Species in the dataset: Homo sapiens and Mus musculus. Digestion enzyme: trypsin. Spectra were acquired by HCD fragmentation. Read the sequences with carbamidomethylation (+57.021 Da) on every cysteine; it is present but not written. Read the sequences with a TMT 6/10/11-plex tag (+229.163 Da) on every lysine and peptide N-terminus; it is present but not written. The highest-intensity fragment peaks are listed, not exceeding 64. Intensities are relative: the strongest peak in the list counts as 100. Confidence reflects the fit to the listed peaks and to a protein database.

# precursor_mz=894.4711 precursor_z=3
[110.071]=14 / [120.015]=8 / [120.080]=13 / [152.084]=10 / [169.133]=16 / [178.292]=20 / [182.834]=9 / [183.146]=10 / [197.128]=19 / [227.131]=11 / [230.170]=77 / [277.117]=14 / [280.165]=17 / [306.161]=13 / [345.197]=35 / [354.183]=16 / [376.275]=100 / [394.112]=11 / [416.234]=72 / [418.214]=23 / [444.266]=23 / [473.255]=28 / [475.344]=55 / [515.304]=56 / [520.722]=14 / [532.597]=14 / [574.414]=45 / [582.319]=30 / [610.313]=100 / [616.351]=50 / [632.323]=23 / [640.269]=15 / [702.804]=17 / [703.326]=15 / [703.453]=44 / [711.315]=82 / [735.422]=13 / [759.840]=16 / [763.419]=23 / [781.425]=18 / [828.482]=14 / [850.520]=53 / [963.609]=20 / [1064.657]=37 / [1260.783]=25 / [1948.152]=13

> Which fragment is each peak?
[(110.071, "H immonium"), (120.080, "F immonium"), (169.133, "internal-PV-CO"), (197.128, "internal-PV"), (230.170, "intact tag"), (277.117, "internal-FE"), (354.183, "b5++"), (376.275, "y1+"), (416.234, "b2+"), (418.214, "b6++"), (473.255, "b3+"), (475.344, "y2+"), (574.414, "y3+"), (582.319, "a4+"), (610.313, "b4+"), (640.269, "internal-PQQNGD"), (702.804, "b12-NH3++"), (703.453, "y4+"), (711.315, "b12++"), (759.840, "b13++"), (850.520, "y5+"), (963.609, "y6+"), (1064.657, "y7+"), (1260.783, "y9+")]

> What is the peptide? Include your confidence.
AN[Deamidated]GHPQQNGDGDPVTLFEVVK 0.95

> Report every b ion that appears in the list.
b2, b3, b4, b5, b6, b12 and b13.

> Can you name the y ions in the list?
y1, y2, y3, y4, y5, y6, y7 and y9.